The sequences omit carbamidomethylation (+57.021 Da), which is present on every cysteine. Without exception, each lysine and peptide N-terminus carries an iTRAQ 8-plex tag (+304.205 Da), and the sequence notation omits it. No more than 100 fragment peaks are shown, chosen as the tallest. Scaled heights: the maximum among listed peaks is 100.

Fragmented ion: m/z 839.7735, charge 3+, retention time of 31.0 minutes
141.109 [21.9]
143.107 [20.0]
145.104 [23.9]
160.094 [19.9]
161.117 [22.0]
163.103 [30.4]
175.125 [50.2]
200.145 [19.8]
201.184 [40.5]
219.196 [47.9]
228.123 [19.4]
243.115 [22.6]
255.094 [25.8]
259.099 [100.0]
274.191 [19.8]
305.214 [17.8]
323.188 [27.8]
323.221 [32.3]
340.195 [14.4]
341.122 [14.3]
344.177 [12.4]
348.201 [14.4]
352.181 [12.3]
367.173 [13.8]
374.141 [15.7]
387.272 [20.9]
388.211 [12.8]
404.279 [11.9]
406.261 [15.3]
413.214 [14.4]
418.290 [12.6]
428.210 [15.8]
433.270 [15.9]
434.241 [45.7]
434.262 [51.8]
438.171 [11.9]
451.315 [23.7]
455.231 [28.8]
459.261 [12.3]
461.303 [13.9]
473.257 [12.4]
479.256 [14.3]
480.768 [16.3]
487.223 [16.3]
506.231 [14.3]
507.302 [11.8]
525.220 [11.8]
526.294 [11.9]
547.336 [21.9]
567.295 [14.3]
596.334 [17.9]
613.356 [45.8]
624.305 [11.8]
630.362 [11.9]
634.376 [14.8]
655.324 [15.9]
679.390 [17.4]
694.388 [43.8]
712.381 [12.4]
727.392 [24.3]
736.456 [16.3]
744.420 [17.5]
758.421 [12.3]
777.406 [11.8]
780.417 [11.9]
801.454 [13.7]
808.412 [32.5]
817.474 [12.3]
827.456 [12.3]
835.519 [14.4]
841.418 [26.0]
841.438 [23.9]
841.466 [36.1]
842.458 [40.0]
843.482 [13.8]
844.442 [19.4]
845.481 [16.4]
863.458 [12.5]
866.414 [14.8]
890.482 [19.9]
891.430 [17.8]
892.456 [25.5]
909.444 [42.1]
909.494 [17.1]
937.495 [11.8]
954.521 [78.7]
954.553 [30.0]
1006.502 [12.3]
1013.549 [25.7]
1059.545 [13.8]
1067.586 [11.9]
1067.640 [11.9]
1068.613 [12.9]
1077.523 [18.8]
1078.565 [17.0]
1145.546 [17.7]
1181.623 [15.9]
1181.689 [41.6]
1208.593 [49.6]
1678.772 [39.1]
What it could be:
- EIM[Oxidation]NTPAMQNLINNPEIVR (confidence 0.99)
Formula: C100[13C]7H181N30[15N]O34S2 | Calculated monoisotopic mass: 2516.3034 Da | Share of listed intensity explained: 26% | Cleavages seen: 12 of 18 | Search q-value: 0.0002 | Precursor neutral mass: 2516.299 Da | Residues whose order the peaks leave open: T5-P6, A7-M8, Q9-N10, P15-E16, V18-R19
Peak labels: [(274.19, "y2 +VR"), (387.27, "y3 +I"), (613.36, "y5 +PE"), (841.47, "y7 +NN"), (954.52, "y8 +I"), (1067.64, "y9 +L"), (434.26, "b1 +E"), (547.34, "b2 +I"), (694.39, "b3 +M[Oxidation]"), (808.41, "b4 +N"), (1006.50, "b6 +TP"), (1208.59, "b8 +AM"), (596.33, "y5-NH3"), (937.50, "y8-NH3"), (712.38, "y12-NH3^2"), (744.42, "b4-CH4SO"), (892.46, "b5-NH3"), (1059.55, "b7-H2O"), (406.26, "a1"), (780.42, "a4"), (655.32, "internal-PAMQNL"), (305.21, "cleaved tag")]

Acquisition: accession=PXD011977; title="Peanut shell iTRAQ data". In terms of species, the sample is from Arachis hypogaea. Sample details: run type: fraction series; material: shell; extract: high-pH reversed-phase peptide fraction; itraq channels: mixed treatment conditions. The peptides result from digestion with trypsin. Recorded on TripleTOF 5600.